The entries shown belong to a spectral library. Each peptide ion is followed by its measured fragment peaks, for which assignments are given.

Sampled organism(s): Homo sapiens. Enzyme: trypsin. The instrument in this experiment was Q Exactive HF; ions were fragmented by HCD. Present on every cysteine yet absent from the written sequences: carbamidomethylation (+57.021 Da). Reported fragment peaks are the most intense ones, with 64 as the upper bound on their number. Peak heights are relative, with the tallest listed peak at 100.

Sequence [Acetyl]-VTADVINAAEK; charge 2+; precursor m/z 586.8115
mz=120.081, h=19
mz=129.066, h=2
mz=129.102, h=12, annotation=y1-H2O
mz=130.086, h=5, annotation=y1-NH3
mz=136.076, h=13
mz=142.087, h=4, annotation=b1
mz=145.097, h=12
mz=147.113, h=9, annotation=y1
mz=155.082, h=3
mz=159.077, h=3
mz=163.112, h=3
mz=173.092, h=7
mz=173.129, h=3
mz=175.119, h=11
mz=185.165, h=4
mz=187.108, h=3
mz=187.144, h=3
mz=197.129, h=3
mz=199.108, h=4
mz=201.124, h=5
mz=215.139, h=4, annotation=a2
mz=225.123, h=12, annotation=b2-H2O
mz=227.059, h=5
mz=227.103, h=3
mz=228.134, h=2
mz=228.211, h=3
mz=233.165, h=6
mz=239.107, h=2
mz=242.150, h=2
mz=243.134, h=10, annotation=b2
mz=245.070, h=20
mz=258.145, h=3, annotation=y2-H2O
mz=261.160, h=5
mz=263.081, h=3
mz=276.156, h=3, annotation=y2
mz=288.119, h=17, annotation=internal-TAD
mz=288.203, h=2
mz=296.161, h=4, annotation=b3-H2O
mz=325.097, h=4
mz=326.172, h=3
mz=347.193, h=4, annotation=y3
mz=381.178, h=7
mz=387.189, h=2, annotation=internal-TADV
mz=395.138, h=4
mz=399.098, h=2
mz=399.133, h=3
mz=399.189, h=100
mz=401.185, h=12
mz=413.147, h=5
mz=415.164, h=43
mz=418.228, h=4, annotation=y4
mz=429.198, h=3, annotation=b4
mz=532.273, h=8, annotation=y5
mz=543.362, h=4
mz=554.203, h=5
mz=645.356, h=12, annotation=y6
mz=671.420, h=2
mz=744.425, h=6, annotation=y7
mz=810.451, h=3
mz=811.452, h=5
mz=859.452, h=15, annotation=y8
mz=910.520, h=3
mz=930.485, h=6, annotation=y9
mz=971.544, h=3
Confidence: strong, 85%

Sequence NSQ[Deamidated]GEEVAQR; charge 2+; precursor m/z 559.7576
mz=129.066, h=11
mz=129.102, h=42
mz=130.086, h=9
mz=136.062, h=28
mz=136.076, h=7
mz=147.113, h=30
mz=152.056, h=11
mz=157.061, h=16
mz=171.113, h=6, annotation=internal-VA
mz=174.087, h=40, annotation=a2
mz=175.119, h=44, annotation=y1
mz=184.071, h=14, annotation=b2-H2O
mz=185.056, h=8, annotation=b2-NH3
mz=187.071, h=6, annotation=internal-Q[Deamidated]G
mz=189.087, h=10, annotation=internal-SQ[Deamidated]-CO
mz=202.082, h=32, annotation=b2
mz=217.082, h=9, annotation=internal-SQ[Deamidated]
mz=218.150, h=6
mz=229.093, h=17
mz=229.118, h=9, annotation=internal-EV
mz=234.145, h=11
mz=238.192, h=6
mz=239.106, h=7
mz=242.150, h=9
mz=257.161, h=6
mz=258.145, h=12
mz=264.098, h=9
mz=275.172, h=10
mz=284.197, h=6
mz=285.200, h=8
mz=286.103, h=7
mz=296.087, h=7
mz=297.155, h=7
mz=298.104, h=5, annotation=internal-Q[Deamidated]GE-H2O
mz=303.178, h=8, annotation=y2
mz=313.113, h=12, annotation=b3-H2O
mz=314.182, h=5
mz=315.093, h=7
mz=316.115, h=5, annotation=internal-Q[Deamidated]GE
mz=331.125, h=12, annotation=b3
mz=345.224, h=6
mz=357.189, h=6, annotation=y3-NH3
mz=374.214, h=36, annotation=y3
mz=388.256, h=7
mz=389.259, h=9
mz=413.072, h=7
mz=444.292, h=11
mz=473.283, h=26, annotation=y4
mz=523.287, h=51
mz=541.301, h=10
mz=542.291, h=12
mz=602.326, h=35, annotation=y5
mz=603.274, h=10
mz=603.337, h=9
mz=718.313, h=6
mz=731.367, h=13, annotation=y6
mz=770.378, h=6, annotation=y7-H2O
mz=775.330, h=22
mz=788.388, h=100, annotation=y7
mz=833.361, h=29
mz=899.420, h=9, annotation=y8-H2O
mz=917.431, h=46, annotation=y8
mz=1004.460, h=7, annotation=y9
mz=1014.449, h=22
Confidence: very strong, 99%

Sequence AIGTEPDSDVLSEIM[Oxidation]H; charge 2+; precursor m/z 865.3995
mz=120.081, h=20
mz=129.102, h=31
mz=130.086, h=15
mz=136.076, h=22
mz=141.066, h=31, annotation=internal-GT-H2O
mz=147.113, h=25
mz=156.077, h=44, annotation=y1
mz=157.134, h=100, annotation=a2
mz=159.076, h=22, annotation=internal-GT
mz=171.113, h=10, annotation=internal-IG
mz=175.119, h=16
mz=183.149, h=15
mz=185.128, h=55, annotation=b2
mz=201.087, h=12
mz=211.144, h=19
mz=213.087, h=21, annotation=internal-PD
mz=228.207, h=11
mz=231.098, h=10, annotation=internal-TE
mz=235.075, h=13
mz=239.114, h=15, annotation=y2-CH4SO
mz=242.151, h=26, annotation=b3
mz=244.166, h=10
mz=254.150, h=17
mz=270.108, h=40, annotation=internal-GTE-H2O
mz=285.102, h=14, annotation=y2-H2O
mz=288.119, h=18, annotation=internal-GTE
mz=302.134, h=10, annotation=internal-SDV
mz=303.112, h=29, annotation=y2
mz=325.187, h=35, annotation=b4-H2O
mz=326.170, h=20
mz=341.146, h=15
mz=343.198, h=38, annotation=b4
mz=359.156, h=24
mz=415.146, h=24, annotation=internal-PDSD
mz=416.195, h=17, annotation=y3
mz=426.236, h=18
mz=444.245, h=10, annotation=a5
mz=454.230, h=36, annotation=b5-H2O
mz=472.241, h=13, annotation=b5
mz=514.215, h=14, annotation=internal-PDSDV
mz=526.177, h=13
mz=545.238, h=16, annotation=y4
mz=568.273, h=18, annotation=y5-CH4SO
mz=627.298, h=15, annotation=internal-PDSDVL
mz=629.785, h=38, annotation=y11 2+
mz=632.271, h=51, annotation=y5
mz=681.356, h=19, annotation=y6-CH4SO
mz=745.355, h=40, annotation=y6
mz=779.371, h=11
mz=801.399, h=14
mz=802.397, h=28
mz=843.374, h=23
mz=844.424, h=12, annotation=y7
mz=878.441, h=24
mz=956.452, h=20
mz=1046.484, h=19, annotation=y9
mz=1103.496, h=10
mz=1161.517, h=11, annotation=y10
mz=1194.565, h=68, annotation=y11-CH4SO
mz=1240.543, h=11, annotation=y11-H2O
mz=1258.564, h=92, annotation=y11
mz=1386.734, h=12
mz=1481.684, h=12, annotation=y14-CH4SO
mz=1545.677, h=12, annotation=y14
Confidence: very strong, 99%

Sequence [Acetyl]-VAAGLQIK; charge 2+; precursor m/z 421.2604
mz=120.081, h=29
mz=129.102, h=16, annotation=y1-H2O
mz=130.086, h=7, annotation=y1-NH3
mz=136.076, h=100
mz=136.082, h=4
mz=140.143, h=4
mz=142.086, h=36, annotation=b1
mz=143.081, h=14
mz=143.118, h=20
mz=147.113, h=17, annotation=y1
mz=156.077, h=4
mz=158.092, h=9
mz=163.111, h=7
mz=171.113, h=10
mz=175.119, h=33
mz=190.097, h=4
mz=197.128, h=6
mz=200.103, h=6, annotation=internal-AAG
mz=207.113, h=5
mz=209.139, h=5
mz=211.064, h=7
mz=213.123, h=36, annotation=b2
mz=217.137, h=7
mz=229.075, h=21
mz=233.164, h=6
mz=242.150, h=10, annotation=internal-AGL
mz=245.131, h=6
mz=249.043, h=10
mz=249.160, h=49
mz=250.043, h=9
mz=251.059, h=7
mz=252.059, h=4
mz=252.573, h=4
mz=256.051, h=5
mz=260.196, h=11, annotation=y2
mz=267.054, h=22
mz=268.054, h=17
mz=277.154, h=6
mz=299.171, h=18, annotation=internal-GLQ
mz=305.160, h=14
mz=313.187, h=7, annotation=internal-AAGL
mz=322.188, h=8
mz=370.208, h=9, annotation=internal-AGLQ
mz=370.245, h=5, annotation=y3-H2O
mz=371.227, h=6, annotation=y3-NH3
mz=382.187, h=5
mz=388.256, h=6, annotation=y3
mz=400.198, h=8
mz=403.198, h=4
mz=419.242, h=6
mz=435.271, h=15
mz=441.245, h=8
mz=472.287, h=4
mz=501.337, h=5, annotation=y4
mz=513.282, h=6
mz=548.286, h=4
mz=558.360, h=44, annotation=y5
mz=566.311, h=81
mz=629.397, h=29, annotation=y6
mz=649.332, h=6
mz=669.370, h=5
mz=672.401, h=5
mz=679.394, h=16
mz=700.435, h=34, annotation=y7
Confidence: strong, 85%